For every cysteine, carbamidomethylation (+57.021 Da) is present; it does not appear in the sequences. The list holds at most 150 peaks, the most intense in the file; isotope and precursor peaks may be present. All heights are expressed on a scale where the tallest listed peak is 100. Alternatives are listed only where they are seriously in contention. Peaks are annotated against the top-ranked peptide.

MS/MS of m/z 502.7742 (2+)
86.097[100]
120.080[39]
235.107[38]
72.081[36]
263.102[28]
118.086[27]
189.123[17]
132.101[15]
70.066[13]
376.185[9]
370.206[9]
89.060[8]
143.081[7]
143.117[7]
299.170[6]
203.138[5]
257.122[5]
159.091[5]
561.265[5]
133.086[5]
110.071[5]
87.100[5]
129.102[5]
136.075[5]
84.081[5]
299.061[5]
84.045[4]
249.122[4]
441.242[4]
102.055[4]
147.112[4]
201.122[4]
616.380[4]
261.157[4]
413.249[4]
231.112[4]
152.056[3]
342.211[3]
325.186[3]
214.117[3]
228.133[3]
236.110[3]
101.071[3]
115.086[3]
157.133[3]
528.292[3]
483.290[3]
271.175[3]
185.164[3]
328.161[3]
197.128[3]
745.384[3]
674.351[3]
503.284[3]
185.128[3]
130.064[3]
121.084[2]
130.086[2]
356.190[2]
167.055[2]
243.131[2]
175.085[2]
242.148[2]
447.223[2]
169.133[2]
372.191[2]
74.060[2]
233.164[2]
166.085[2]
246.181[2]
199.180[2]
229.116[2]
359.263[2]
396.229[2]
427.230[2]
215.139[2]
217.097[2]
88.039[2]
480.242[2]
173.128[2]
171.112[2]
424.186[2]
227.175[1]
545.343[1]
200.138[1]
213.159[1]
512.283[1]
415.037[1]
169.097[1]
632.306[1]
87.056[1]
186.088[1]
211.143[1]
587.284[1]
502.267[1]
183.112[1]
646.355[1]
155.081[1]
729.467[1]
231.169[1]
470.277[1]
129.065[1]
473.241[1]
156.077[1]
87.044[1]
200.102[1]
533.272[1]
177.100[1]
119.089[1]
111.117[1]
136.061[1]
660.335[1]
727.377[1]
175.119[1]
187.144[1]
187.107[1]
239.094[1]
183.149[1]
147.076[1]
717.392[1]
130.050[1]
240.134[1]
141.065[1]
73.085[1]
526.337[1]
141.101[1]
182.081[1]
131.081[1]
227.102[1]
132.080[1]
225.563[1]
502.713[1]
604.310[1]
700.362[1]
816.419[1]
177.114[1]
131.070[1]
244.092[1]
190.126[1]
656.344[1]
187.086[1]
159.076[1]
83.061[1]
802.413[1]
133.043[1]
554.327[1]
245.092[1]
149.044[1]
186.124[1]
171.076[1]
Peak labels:
  86.097 imm L/I
  120.080 imm F
  235.107 a2
  72.081 imm V
  263.102 b2
  118.086 y1
  189.123 y2
  376.185 b3
  143.081 internal-AA
  299.170 internal-LAGG
  561.265 b6
  87.100 imm L/I isotope
  261.157 internal-FL
  214.117 internal-AAA
  228.133 internal-GGI
  236.110 a2 isotope
  101.071 internal-AG-CO
  115.086 internal-AA-CO
  157.133 internal-LA-CO
  745.384 b8
  674.351 b7
  185.128 internal-LA
  121.084 imm F isotope
  242.148 y3-H2O
  447.223 b4
  233.164 internal-FL-CO
  88.039 a1
  171.112 y2-H2O
  186.088 internal-AGG
  646.355 a7
  129.065 internal-AG
  533.272 a6
  119.089 y1 isotope
  727.377 b8-H2O
  717.392 a8
  73.085 imm V isotope
  816.419 b9
  190.126 y2 isotope
  656.344 b7-H2O
  245.092 b2-H2O
Putative peptide: DFLAGGIAAAV 0.99
Modifications: none
Elemental formula: C46H73N11O14
Calculated mass: 1003.5338 Da
Mass error: +0.0 ppm
Cleavages seen: 8 of 10
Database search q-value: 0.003
From protein: ADP/ATP translocase 1 (Slc25a4, P48962)
Taxon: Mus musculus
Neutral mass: 1003.534 Da
Cleavage: one end was not made by the enzyme

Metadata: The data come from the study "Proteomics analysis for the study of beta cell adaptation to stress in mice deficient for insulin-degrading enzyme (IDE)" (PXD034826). Material from Mus musculus was analysed. The sample: strain: NOD; material: pancreatic islets. Enzyme used for proteolysis: trypsin. Acquisition was done on timsTOF. Note that fragments of known charge are reported as if singly charged.